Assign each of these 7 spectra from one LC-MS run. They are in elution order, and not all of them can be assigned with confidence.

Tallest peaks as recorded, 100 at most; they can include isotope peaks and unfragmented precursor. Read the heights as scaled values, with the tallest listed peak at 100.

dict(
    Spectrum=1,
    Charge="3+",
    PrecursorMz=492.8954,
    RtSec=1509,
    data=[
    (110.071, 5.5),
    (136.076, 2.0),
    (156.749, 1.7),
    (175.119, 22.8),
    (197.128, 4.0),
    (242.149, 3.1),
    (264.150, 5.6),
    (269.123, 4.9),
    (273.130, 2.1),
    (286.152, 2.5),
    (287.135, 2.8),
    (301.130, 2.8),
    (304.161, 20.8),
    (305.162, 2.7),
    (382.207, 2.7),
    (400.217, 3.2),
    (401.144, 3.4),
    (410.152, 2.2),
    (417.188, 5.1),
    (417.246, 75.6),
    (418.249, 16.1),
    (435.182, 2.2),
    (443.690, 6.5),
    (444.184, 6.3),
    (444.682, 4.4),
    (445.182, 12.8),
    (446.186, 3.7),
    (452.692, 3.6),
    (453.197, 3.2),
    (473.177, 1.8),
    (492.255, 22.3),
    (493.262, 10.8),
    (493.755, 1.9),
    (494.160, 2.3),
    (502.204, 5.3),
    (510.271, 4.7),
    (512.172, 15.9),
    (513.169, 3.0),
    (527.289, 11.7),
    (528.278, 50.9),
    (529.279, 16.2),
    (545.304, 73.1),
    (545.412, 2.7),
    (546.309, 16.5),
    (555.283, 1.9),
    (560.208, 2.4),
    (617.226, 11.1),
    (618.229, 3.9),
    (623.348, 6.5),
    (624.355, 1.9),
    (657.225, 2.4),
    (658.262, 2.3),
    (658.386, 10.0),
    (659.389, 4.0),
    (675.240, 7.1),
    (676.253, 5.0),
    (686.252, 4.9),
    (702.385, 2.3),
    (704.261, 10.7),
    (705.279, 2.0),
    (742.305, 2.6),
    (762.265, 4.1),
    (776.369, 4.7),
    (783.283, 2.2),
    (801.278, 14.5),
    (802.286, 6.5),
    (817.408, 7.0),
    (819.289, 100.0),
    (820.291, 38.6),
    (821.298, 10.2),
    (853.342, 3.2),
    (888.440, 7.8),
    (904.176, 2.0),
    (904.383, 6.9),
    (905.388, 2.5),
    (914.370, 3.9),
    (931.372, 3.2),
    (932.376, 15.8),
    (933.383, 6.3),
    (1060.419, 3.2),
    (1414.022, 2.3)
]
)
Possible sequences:
1. GSYHGDSDLQLER [secure]
Annotated peaks:
- 175.119: y1
- 304.161: y2
- 417.246: y3
- 545.304: y4
- 658.386: y5
- 445.182: b4
- 502.204: b5
- 617.226: b6
- 704.261: b7
- 819.289: b8
- 410.152: b8(2+)
- 932.376: b9
- 286.152: y2-18
- 287.135: y2-17
- 400.217: y3-17
- 527.289: y4-18
- 528.278: y4-17
- 264.150: y4-18(2+)
- 686.252: b7-18
- 801.278: b8-18
- 401.144: b8-18(2+)
- 914.370: b9-18
- 417.188: a4
- 904.383: a9
- 242.149: internal LQ
- 301.130: internal YH
- 473.177: internal YHGD
- 110.071: immonium H
- 136.076: immonium Y
- 305.162: y2 13C
- 418.249: y3 13C
- 446.186: b4 13C
- 529.279: y4-17 13C
- 546.309: y4 13C
- 618.229: b6 13C
- 659.389: y5 13C
- 802.286: b8-18 13C
- 820.291: b8 13C
- 821.298: b8 13C2
- 905.388: a9 13C
- 933.383: b9 13C

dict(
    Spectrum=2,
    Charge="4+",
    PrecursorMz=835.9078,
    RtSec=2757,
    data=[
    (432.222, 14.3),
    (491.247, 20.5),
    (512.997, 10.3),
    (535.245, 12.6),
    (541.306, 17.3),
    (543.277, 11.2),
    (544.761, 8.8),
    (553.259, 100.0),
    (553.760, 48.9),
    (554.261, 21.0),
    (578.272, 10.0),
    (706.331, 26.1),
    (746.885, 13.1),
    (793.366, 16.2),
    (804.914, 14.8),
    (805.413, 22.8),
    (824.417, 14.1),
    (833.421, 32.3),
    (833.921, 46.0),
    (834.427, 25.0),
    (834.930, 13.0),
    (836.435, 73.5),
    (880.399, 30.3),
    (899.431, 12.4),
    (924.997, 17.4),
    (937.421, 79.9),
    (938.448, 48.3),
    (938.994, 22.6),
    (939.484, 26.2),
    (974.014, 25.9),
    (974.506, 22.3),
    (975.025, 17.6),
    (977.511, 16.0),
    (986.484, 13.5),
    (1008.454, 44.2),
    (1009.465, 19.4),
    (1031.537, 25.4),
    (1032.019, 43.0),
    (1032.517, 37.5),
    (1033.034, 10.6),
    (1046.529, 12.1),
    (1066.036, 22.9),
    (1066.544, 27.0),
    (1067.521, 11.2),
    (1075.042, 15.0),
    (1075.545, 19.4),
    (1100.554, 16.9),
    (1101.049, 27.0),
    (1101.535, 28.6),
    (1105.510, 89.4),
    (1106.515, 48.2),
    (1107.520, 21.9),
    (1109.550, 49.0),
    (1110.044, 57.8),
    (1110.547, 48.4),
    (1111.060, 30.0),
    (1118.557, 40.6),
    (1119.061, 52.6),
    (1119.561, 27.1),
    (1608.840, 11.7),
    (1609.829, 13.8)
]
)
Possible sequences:
1. RLAEAPSC[Propionamide]SVSISHVGPIADSSPAGSSSQSQEK [favoured]
Annotated peaks:
- 491.247: y4
- 706.331: y6
- 793.366: y7
- 880.399: y8
- 937.421: y9
- 1008.454: y10
- 1105.510: y11
- 553.259: y11(2+)
- 541.306: b5
- 899.431: b8
- 986.484: b9
- 543.277: b10(2+)
- 1608.840: b15
- 804.914: b15(2+)
- 833.421: b16(2+)
- 974.014: b19(2+)
- 1031.537: b20(2+)
- 1075.042: b21(2+)
- 1118.557: b22(2+)
- 1067.521: b10-18
- 578.272: b11-17(2+)
- 824.417: b16-18(2+)
- 1066.036: b21-18(2+)
- 1109.550: b22-18(2+)
- 553.760: y11(2+) 13C
- 554.261: y11(2+) 13C2
- 805.413: b15(2+) 13C
- 833.921: b16(2+) 13C
- 834.427: b16(2+) 13C2
- 834.930: b16(2+) 13C3
- 1009.465: y10 13C
- 1066.544: b21-18(2+) 13C
- 1075.545: b21(2+) 13C
- 1106.515: y11 13C
- 1107.520: y11 13C2
- 1110.044: b22-18(2+) 13C
- 1110.547: b22-18(2+) 13C2
- 1119.061: b22(2+) 13C
- 1119.561: b22(2+) 13C2

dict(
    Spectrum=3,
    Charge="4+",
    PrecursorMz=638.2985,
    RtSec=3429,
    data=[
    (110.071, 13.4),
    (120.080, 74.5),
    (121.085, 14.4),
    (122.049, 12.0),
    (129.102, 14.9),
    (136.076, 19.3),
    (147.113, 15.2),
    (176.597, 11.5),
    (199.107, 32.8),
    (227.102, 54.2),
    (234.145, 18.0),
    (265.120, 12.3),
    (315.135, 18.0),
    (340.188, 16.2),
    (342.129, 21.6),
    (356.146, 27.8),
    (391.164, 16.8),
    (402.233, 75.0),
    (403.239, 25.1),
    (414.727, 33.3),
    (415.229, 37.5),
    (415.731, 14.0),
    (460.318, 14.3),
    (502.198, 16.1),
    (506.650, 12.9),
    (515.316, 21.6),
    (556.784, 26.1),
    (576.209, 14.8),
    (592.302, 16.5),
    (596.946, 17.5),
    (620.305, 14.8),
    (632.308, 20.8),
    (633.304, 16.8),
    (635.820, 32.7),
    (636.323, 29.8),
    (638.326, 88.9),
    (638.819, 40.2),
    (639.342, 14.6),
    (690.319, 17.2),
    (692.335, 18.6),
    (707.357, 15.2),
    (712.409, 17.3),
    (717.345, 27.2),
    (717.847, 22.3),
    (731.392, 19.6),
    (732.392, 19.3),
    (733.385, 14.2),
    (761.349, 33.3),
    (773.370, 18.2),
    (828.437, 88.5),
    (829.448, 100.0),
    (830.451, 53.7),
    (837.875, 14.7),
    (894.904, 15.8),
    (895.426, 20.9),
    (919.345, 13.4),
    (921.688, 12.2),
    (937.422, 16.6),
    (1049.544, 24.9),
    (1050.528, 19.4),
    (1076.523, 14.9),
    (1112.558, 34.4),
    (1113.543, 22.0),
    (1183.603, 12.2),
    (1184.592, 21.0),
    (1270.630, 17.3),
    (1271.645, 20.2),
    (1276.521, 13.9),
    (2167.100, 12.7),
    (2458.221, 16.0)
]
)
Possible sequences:
1. M[Oxidation]KDLQEPEEYSAGDLDHDLSIK picked at isotope +1 [probable]
Annotated peaks:
- 147.113: y1
- 460.318: y4
- 712.409: y6
- 1112.558: y10
- 556.784: y10(2+)
- 1183.603: y11
- 592.302: y11(2+)
- 1270.630: y12
- 635.820: y12(2+)
- 717.345: y13(2+)
- 596.946: y16(3+)
- 391.164: b3
- 632.308: b5
- 761.349: b6
- 129.102: y1-18
- 837.875: y15-17(2+)
- 356.146: internal EPE
- 110.071: immonium H
- 136.076: immonium Y
- 636.323: y12(2+) 13C
- 717.847: y13(2+) 13C

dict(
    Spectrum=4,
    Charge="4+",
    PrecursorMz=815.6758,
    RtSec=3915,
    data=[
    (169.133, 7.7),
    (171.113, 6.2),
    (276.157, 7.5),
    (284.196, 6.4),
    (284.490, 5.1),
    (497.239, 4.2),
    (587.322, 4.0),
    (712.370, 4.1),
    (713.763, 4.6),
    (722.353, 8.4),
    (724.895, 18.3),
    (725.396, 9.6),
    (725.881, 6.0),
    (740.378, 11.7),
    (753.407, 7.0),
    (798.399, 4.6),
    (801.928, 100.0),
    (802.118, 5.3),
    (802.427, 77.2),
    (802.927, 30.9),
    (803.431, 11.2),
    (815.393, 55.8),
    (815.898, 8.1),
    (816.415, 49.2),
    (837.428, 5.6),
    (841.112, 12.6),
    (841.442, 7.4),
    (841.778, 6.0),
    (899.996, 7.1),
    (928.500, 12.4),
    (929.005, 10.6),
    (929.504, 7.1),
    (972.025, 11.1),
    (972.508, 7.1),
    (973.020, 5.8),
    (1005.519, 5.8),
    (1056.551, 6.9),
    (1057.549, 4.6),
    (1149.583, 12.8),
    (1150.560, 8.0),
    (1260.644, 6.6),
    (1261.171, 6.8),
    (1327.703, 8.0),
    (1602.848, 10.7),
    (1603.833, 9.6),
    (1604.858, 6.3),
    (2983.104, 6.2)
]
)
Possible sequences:
1. VALAGGPC[Propionamide]PPASGPASGPVPGPPVERPPLATDEK [outside chance]
Annotated peaks:
- 276.157: y2
- 724.895: y13(2+)
- 753.407: y14(2+)
- 1602.848: y15
- 801.928: y15(2+)
- 899.996: y17(2+)
- 928.500: y18(2+)
- 972.025: y19(2+)
- 1260.644: y26(2+)
- 171.113: b2
- 284.196: b3
- 740.378: b8
- 837.428: b9
- 1005.519: b11
- 1149.583: b13
- 725.396: y13(2+) 13C
- 802.427: y15(2+) 13C
- 802.927: y15(2+) 13C2
- 803.431: y15(2+) 13C3
- 929.005: y18(2+) 13C
- 929.504: y18(2+) 13C2

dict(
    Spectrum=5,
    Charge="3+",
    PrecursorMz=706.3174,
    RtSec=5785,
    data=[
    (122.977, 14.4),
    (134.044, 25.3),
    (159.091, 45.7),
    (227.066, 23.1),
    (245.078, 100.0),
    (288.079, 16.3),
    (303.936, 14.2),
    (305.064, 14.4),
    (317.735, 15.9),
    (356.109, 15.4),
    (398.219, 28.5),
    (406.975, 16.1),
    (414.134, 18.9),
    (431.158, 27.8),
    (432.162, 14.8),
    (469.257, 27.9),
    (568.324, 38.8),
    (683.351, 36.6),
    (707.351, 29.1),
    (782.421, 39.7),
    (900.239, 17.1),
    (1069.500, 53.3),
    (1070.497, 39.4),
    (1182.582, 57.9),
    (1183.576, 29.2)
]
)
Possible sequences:
1. LFHAVDVN[Deamidated]GDIWEDEIED [probable]
Annotated peaks:
- 134.044: y1
- 398.219: b3
- 469.257: b4
- 568.324: b5
- 683.351: b6
- 782.421: b7
- 1069.500: b10
- 1182.582: b11
- 245.078: y2-18
- 431.158: internal WED
- 159.091: immonium W
- 432.162: internal WED 13C
- 1070.497: b10 13C
- 1183.576: b11 13C

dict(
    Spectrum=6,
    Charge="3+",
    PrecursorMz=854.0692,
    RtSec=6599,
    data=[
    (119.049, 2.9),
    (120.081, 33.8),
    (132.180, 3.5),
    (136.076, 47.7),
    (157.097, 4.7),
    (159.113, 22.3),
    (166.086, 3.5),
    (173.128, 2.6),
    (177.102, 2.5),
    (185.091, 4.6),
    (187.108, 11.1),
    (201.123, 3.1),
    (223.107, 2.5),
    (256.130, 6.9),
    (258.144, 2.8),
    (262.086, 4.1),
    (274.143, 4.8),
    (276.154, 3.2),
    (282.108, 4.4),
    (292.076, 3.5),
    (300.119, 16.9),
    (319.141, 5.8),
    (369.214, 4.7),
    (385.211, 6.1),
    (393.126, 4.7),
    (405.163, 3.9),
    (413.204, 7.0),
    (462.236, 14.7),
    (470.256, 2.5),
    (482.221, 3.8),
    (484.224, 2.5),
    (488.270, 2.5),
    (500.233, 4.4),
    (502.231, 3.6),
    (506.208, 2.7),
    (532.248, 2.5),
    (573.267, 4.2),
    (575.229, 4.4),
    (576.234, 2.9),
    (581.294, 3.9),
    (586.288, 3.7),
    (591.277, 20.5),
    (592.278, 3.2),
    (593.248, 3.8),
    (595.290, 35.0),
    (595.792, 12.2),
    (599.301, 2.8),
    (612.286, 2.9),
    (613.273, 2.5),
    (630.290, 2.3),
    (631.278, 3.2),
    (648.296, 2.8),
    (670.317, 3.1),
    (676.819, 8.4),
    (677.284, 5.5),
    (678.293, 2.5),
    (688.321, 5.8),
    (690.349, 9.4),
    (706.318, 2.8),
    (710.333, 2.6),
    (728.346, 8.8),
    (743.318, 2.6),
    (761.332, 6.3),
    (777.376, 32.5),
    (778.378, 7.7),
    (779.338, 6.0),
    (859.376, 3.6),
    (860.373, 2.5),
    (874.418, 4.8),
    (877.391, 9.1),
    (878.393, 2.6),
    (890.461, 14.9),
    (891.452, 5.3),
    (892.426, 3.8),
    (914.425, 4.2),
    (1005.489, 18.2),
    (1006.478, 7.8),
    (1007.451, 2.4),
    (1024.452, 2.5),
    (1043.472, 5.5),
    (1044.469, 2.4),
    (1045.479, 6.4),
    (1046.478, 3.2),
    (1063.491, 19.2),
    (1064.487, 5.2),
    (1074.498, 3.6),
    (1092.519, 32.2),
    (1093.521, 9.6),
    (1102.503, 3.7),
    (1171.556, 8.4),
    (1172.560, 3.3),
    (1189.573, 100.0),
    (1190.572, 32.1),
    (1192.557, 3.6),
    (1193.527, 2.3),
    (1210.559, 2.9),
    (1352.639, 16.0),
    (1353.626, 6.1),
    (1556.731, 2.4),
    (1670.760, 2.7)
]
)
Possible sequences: unknown

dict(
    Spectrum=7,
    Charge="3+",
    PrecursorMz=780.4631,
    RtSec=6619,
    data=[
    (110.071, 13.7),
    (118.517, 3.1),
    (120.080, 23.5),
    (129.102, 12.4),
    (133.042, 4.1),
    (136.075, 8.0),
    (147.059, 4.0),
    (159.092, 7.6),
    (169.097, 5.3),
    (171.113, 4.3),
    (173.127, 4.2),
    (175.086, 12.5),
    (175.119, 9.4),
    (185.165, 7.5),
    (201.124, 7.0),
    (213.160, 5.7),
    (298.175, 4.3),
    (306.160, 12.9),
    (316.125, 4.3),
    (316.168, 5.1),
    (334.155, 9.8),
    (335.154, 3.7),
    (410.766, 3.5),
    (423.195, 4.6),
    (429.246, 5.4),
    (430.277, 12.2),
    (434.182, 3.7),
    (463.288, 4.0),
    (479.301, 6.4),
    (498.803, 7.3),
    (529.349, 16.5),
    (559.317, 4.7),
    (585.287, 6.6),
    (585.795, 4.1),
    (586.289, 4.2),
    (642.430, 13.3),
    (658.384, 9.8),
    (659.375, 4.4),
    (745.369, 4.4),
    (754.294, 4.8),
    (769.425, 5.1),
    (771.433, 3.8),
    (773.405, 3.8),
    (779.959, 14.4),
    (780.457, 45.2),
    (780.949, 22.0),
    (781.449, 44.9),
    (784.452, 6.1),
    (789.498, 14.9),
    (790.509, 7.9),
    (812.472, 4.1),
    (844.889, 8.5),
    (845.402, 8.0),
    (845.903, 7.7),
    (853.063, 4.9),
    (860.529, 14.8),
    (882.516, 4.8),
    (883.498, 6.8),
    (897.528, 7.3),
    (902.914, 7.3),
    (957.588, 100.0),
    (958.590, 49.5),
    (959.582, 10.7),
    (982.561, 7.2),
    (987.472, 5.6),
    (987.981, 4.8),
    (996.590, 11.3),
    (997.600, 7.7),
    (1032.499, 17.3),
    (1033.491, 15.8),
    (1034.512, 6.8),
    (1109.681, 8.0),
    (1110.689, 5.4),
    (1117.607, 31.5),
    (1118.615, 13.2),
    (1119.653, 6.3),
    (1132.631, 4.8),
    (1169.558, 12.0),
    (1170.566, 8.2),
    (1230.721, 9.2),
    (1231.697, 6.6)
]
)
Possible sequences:
1. LVK[Methyl]PSLC[Carbamidomethyl]LALLC[Carbamidomethyl]PAFLVGVVR [probable]
Annotated peaks:
- 175.119: y1
- 430.277: y4
- 529.349: y5
- 642.430: y6
- 789.498: y7
- 860.529: y8
- 957.588: y9
- 479.301: y9(2+)
- 1117.607: y10
- 559.317: y10(2+)
- 1230.721: y11
- 213.160: b2
- 812.472: b7
- 463.288: b8(2+)
- 996.590: b9
- 498.803: b9(2+)
- 1109.681: b10
- 185.165: a2
- 780.457: precursor(3+)
- 169.097: internal PA
- 173.127: internal SL-28
- 201.124: internal SL
- 298.175: internal PSL
- 316.168: internal PAF
- 120.080: immonium F
- 133.042: immonium C(cam)
- 790.509: y7 13C
- 958.590: y9 13C
- 997.600: b9 13C
- 1110.689: b10 13C
- 1118.615: y10 13C

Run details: Organism of origin: Rattus norvegicus. Digest: trypsin. Run on Orbitrap Exploris 480, fragmented with HCD.